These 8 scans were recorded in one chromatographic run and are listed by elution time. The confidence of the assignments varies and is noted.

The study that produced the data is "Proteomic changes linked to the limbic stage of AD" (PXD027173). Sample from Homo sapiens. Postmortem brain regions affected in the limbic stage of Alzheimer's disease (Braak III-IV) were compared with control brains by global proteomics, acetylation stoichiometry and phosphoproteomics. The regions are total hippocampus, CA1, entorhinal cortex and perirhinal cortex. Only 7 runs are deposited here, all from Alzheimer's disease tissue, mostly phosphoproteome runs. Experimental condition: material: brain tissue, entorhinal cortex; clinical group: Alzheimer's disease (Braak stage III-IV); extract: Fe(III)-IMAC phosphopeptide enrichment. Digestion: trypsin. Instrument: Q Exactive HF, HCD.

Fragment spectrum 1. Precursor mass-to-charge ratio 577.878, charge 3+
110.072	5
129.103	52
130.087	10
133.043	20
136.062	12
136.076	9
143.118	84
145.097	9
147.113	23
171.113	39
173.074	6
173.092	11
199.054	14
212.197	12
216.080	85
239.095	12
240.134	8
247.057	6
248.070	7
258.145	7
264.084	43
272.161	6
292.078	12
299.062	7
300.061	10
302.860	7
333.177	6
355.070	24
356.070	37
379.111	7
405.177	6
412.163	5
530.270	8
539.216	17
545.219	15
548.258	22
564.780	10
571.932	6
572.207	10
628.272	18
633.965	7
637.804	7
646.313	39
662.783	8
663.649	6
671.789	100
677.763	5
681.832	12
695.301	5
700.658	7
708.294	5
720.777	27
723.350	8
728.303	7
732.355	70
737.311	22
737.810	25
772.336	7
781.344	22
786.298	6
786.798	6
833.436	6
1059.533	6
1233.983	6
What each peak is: y1 = 147.113, y11++ = 720.777, y12++ = 786.298, b2 = 292.078, b3 = 379.111, y1-H2O = 129.103, y1-NH3 = 130.087, y2-H2O = 258.145, y9-H3PO4++ = 548.258, y10-H3PO4++ = 628.272, y11-H3PO4++ = 671.789, y12-H3PO4++ = 737.311, a1 = 133.043, a2 = 264.084, precursor-H3PO4+++ = 545.219, precursor-NH3+++ = 572.207, Imm-Y = 136.076, y12-H3PO4++ isotope = 737.810, y12++ isotope = 786.798
Match: C(+57.02)MSC(+57.02)S(+79.97)SYRESQEK - unlikely, 35%; C(+57.02)MSC(+57.02)SSYRES(+79.97)QEK - unlikely, 30%; C(+57.02)MSC(+57.02)SS(+79.97)YRESQEK - unlikely, 25%
Taxon: Homo sapiens
Precursor neutral mass: 1730.612 Da

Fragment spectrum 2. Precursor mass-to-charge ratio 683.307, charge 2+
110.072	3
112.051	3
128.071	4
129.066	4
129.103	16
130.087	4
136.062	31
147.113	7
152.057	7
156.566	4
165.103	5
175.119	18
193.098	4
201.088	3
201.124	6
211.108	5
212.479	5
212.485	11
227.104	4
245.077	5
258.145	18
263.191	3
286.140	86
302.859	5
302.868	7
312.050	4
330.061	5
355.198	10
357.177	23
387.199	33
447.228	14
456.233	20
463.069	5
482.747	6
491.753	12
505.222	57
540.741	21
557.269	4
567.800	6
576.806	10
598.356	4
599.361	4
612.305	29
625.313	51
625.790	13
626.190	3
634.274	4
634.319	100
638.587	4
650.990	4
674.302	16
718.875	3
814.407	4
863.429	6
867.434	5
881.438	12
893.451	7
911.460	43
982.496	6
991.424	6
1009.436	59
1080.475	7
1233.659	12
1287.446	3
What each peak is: y1 = 175.119, y3 = 387.199, y8 = 1009.436, y8++ = 505.222, y9 = 1080.475, y9++ = 540.741, y11++ = 625.790, b3 = 286.140, b4 = 357.177, y5-H3PO4 = 557.269, y7-H3PO4 = 814.407, y8-H3PO4 = 911.460, y8-H2O = 991.424, y8-H3PO4++ = 456.233, y9-H3PO4 = 982.496, y9-H3PO4++ = 491.753, y11-H3PO4++ = 576.806, b9-H3PO4 = 881.438, a3 = 258.145, precursor-H3PO4++ = 634.319, precursor-H2O++ = 674.302, int(PE) = 227.104, int(PEK) = 355.198
Match: DGLAPEKTS(+79.97)PDR - likely, 80%; DGLAPEKT(+79.97)SPDR - unlikely, 15%
Taxon: Homo sapiens
Precursor neutral mass: 1364.599 Da

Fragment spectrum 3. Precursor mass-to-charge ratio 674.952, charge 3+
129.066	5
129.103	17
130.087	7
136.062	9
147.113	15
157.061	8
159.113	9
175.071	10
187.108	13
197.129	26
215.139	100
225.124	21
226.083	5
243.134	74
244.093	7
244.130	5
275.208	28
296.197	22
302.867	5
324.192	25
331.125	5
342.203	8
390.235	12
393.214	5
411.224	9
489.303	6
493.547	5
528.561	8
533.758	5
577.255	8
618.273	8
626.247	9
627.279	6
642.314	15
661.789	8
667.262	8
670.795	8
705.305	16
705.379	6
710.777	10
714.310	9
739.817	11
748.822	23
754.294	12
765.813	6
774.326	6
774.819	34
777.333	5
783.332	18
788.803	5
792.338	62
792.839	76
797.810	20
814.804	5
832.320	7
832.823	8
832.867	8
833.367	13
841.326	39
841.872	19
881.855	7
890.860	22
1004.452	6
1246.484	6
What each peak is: y1 = 147.113, y2 = 275.208, y3 = 390.235, y4 = 489.303, y6 = 705.379, y11 = 1246.484, y12++ = 667.262, y13++ = 710.777, y14++ = 754.294, y15++ = 797.810, y16++ = 841.326, y17++ = 890.860, b2 = 243.134, b3 = 342.203, y1-H2O = 129.103, y1-NH3 = 130.087, y3-NH3++ = 187.108, y9-H3PO4 = 1004.452, y12-H3PO4++ = 618.273, y13-H3PO4++ = 661.789, y14-H3PO4++ = 705.305, y15-H3PO4++ = 748.822, y15-H2O++ = 788.803, y16-H3PO4++ = 792.338, y16-H2O++ = 832.320, y17-H3PO4++ = 841.872, y17-H2O++ = 881.855, b2-H2O = 225.124, b3-H2O = 324.192, b4-H2O = 411.224, a2 = 215.139, int(SS-H2O) = 157.061, int(SS) = 175.071, int(DK) = 244.130, y16-H3PO4++ isotope = 792.839, y16-H2O++ isotope = 832.823
Match: ELVSSSSSGSDS(+79.97)DSEVDKK - possible, 60%; ELVSSSSSGS(+79.97)DSDSEVDKK - unlikely, 20%; ELVSSSSS(+79.97)GSDSDSEVDKK - unlikely, 10%
Taxon: Homo sapiens
Precursor neutral mass: 2021.834 Da

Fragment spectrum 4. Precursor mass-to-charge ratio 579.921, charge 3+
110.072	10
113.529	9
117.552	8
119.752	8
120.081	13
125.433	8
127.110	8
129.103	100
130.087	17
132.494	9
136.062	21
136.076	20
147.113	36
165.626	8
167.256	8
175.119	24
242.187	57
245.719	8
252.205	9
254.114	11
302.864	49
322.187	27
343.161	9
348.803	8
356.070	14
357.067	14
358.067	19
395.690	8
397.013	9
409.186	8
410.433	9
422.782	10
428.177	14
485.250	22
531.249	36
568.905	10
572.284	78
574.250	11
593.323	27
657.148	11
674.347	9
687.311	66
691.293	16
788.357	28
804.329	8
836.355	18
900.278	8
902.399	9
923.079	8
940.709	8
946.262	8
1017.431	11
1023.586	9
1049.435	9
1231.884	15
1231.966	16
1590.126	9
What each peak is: y1 = 175.119, y2 = 322.187, y3 = 485.250, y4 = 572.284, y5 = 687.311, y6 = 788.357, y7 = 902.399, y8 = 1017.431, b2 = 242.187, b3 = 409.186, b7 = 836.355, y13-NH3++ = 804.329, precursor-NH3+++ = 574.250, int(PSQD) = 428.177, Imm-F = 120.081, Imm-Y = 136.076
Match: LKS(+79.97)PSQDNTDSYFR - probable, 90%; LKSPS(+79.97)QDNTDSYFR - unlikely, 5%
Taxon: Homo sapiens
Precursor neutral mass: 1736.741 Da

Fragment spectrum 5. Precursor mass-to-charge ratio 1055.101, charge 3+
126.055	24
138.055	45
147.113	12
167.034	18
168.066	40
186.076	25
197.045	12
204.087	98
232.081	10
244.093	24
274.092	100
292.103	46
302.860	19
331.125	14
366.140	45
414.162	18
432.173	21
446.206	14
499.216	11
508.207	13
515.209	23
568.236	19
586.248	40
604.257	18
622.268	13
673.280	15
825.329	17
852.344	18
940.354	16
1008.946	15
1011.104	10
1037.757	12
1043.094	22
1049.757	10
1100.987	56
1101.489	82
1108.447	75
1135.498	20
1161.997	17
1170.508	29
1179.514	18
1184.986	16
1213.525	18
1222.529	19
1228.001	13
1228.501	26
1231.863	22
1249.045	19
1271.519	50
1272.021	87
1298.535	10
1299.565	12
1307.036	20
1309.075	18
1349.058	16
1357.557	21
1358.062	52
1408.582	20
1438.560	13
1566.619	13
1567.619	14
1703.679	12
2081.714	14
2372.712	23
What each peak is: y1 = 147.113, y4 = 508.207, y7 = 825.329, y8 = 940.354, y10 = 1108.447, y13 = 1438.560, y15 = 1566.619, y16 = 1703.679, y16++ = 852.344, y19++ = 1008.946, y21++ = 1100.987, y23++ = 1228.001, y24++ = 1271.519, y25++ = 1307.036, y26++ = 1357.557, b7 = 622.268, y22-H3PO4++ = 1135.498, y24-H3PO4++ = 1222.529, y26-NH3++ = 1349.058, b3-H2O = 244.093, b4-H2O = 331.125, b5-H2O = 432.173, b7-H2O = 604.257, y21++ isotope = 1101.489, y23++ isotope = 1228.501, y24++ isotope = 1272.021, y26++ isotope = 1358.062, y15 isotope = 1567.619
Match: SSSSTTASSS(+79.97)PSTVIHGANSEPADSTEMDDK - confident, 98%
Taxon: Homo sapiens
Precursor neutral mass: 3162.281 Da

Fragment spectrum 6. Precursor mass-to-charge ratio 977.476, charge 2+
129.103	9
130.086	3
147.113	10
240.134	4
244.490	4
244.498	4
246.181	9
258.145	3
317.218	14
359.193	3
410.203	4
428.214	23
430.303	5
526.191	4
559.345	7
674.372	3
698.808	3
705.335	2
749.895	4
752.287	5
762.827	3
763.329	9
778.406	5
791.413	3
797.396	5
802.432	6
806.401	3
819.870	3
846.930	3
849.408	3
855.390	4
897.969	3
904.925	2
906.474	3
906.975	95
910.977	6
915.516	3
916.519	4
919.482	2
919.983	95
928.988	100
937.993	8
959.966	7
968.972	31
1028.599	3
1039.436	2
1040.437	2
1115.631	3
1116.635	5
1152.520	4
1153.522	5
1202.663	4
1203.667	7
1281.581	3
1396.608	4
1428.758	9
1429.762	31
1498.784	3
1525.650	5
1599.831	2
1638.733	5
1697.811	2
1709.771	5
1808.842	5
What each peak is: y1 = 147.113, y2 = 246.181, y3 = 317.218, y4 = 430.303, y5 = 559.345, y6 = 674.372, y7 = 802.432, y8 = 915.516, y9 = 1028.599, y10 = 1115.631, y11 = 1202.663, y13 = 1428.758, b2 = 258.145, b3 = 359.193, b4 = 526.191, b6 = 752.287, b9 = 1039.436, b10 = 1152.520, b13++ = 762.827, y1-H2O = 129.103, y1-NH3 = 130.086, b2-H2O = 240.134, b4-H3PO4 = 428.214, y8 isotope = 916.519, b9 isotope = 1040.437, b10 isotope = 1153.522
Match: KETS(+79.97)PESSLIQDEIAVK - confident, 98%
Taxon: Homo sapiens
Precursor neutral mass: 1952.937 Da

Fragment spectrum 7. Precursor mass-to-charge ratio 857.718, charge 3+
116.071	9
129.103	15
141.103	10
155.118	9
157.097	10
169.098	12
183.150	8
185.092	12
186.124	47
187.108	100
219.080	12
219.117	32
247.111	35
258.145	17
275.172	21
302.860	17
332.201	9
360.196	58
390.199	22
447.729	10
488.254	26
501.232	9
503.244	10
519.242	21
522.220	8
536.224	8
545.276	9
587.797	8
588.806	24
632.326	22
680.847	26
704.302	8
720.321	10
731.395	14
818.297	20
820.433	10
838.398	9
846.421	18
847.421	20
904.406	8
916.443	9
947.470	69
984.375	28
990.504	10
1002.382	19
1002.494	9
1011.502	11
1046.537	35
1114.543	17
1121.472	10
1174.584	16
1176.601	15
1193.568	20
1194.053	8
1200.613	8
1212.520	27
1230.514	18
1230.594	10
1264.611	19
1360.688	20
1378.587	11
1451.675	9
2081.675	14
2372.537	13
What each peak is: y2 = 275.172, y3 = 390.199, y4 = 519.242, y5 = 632.326, y6 = 731.395, y7 = 846.421, y8 = 947.470, y9 = 1046.537, y10 = 1193.568, y11 = 1264.611, y15++ = 838.398, b2 = 247.111, b3 = 360.196, b4 = 488.254, b5 = 545.276, b10 = 1121.472, y1-H2O = 129.103, y2-NH3 = 258.145, y4-H2O = 501.232, y11-CH4SO = 1200.613, a2 = 219.117, a3 = 332.201, int(PS-CO) = 157.097, int(PS) = 185.092, int(AM(+15.99)) = 219.080
Match: M(+15.99)VIQGPSS(+79.97)PQGEAM(+15.99)VTDVLEDQK - likely, 75%; M(+15.99)VIQGPS(+79.97)SPQGEAM(+15.99)VTDVLEDQK - unlikely, 25%
Taxon: Homo sapiens
Precursor neutral mass: 2570.132 Da

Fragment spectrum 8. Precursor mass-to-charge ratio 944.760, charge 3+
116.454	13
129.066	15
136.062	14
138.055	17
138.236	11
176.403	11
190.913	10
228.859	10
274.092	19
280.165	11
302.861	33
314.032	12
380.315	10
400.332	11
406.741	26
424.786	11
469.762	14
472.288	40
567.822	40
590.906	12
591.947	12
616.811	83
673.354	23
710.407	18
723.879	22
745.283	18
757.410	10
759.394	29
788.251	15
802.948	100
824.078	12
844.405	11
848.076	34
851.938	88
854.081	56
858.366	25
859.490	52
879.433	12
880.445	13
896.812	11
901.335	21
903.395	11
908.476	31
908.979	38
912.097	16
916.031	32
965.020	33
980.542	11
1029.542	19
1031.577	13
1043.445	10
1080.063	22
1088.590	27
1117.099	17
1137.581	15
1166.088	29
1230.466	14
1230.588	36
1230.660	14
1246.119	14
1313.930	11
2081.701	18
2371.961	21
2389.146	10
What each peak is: y4 = 472.288, y7++ = 406.741, y11++ = 616.811, y12++ = 673.354, y13++ = 723.879, y14++ = 759.394, y16++ = 851.938, y17++ = 908.476, y18++ = 965.020, y19++ = 1029.542, y20++ = 1080.063, y21++ = 1137.581, y22++ = 1166.088, y23++ = 1246.119, y9-H3PO4++ = 469.762, y11-H3PO4++ = 567.822, y14-H3PO4++ = 710.407, y16-H3PO4++ = 802.948, y17-H3PO4++ = 859.490, y18-H3PO4++ = 916.031, y19-H3PO4++ = 980.542, y21-H3PO4++ = 1088.590, y22-H3PO4++ = 1117.099, precursor-H3PO4+++ = 912.097, y17++ isotope = 908.979
Match: S(+79.97)SSC(+57.02)GDTELLGQATLPVGS(+79.97)PSRPLSR - possible, 40%; SS(+79.97)SC(+57.02)GDTELLGQATLPVGS(+79.97)PSRPLSR - possible, 40%; SSS(+79.97)C(+57.02)GDTELLGQATLPVGS(+79.97)PSRPLSR - unlikely, 15%
Taxon: Homo sapiens
Precursor neutral mass: 2831.258 Da